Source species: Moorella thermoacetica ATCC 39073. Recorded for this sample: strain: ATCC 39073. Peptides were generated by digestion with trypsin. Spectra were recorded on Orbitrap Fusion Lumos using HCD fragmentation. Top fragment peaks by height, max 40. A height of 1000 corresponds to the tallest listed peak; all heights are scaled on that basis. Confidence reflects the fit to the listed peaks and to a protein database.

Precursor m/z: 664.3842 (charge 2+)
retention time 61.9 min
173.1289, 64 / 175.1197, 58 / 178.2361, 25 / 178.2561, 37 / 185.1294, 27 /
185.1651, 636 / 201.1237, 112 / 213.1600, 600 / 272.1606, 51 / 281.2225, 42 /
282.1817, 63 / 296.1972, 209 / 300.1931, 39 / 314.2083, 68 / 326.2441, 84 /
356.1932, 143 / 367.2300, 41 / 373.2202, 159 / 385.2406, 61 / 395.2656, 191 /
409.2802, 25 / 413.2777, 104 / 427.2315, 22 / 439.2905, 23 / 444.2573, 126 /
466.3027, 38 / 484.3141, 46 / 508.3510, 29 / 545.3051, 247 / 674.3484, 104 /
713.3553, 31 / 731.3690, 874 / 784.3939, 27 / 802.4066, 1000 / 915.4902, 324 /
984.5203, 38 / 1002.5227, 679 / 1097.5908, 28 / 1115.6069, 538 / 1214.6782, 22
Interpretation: LVLSLAGETAPTR
Confidence in the match: 0.99
Calculated monoisotopic mass: 1326.7507 Da; Mass error: +2.4 ppm; Matched intensity: 95%; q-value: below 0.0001; Residues the ladder does not order: P11-T12
Peak labels: y8 = 802.41 | y7 = 731.37 | y10 = 1002.52 | a2 = 185.17 | b2 = 213.16 | y11 = 1115.61 | y9 = 915.49 | y5 = 545.31 | LSL-H2O internal = 296.20 | b4-H2O = 395.27 | y3 = 373.22 | y3-NH3 = 356.19 | y4 = 444.26 | LS internal = 201.12 | y6 = 674.35 | b4 = 413.28 | b3 = 326.24 | LSL internal = 314.21 | LS-CO internal = 173.13 | VLS-H2O internal = 282.18 | y1 = 175.12 | SLA internal = 272.16 | VLS internal = 300.19 | y10-H2O = 984.52 | y7-H2O = 713.36 | b5-H2O = 508.35 | y11-H2O = 1097.59 | y8-H2O = 784.39 | LA internal = 185.13 | y4-NH3 = 427.23 | y12 = 1214.68